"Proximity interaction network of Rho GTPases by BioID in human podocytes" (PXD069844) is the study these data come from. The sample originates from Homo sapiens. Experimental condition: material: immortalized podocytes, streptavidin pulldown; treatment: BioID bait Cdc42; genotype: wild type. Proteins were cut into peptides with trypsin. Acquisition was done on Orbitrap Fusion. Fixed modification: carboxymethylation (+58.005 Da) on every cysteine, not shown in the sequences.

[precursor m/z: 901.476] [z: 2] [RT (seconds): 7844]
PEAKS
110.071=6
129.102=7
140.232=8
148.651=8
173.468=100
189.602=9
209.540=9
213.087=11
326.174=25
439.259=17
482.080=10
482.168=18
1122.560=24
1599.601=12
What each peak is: 1122.560 is y(9)+ | 213.087 is b(2)+ | 326.174 is b(3)+ | 439.259 is b(4)+ | 110.071 is imm. H
Suggested sequence: [Formyl]-SPLLQLPHIEEDNLR - 35%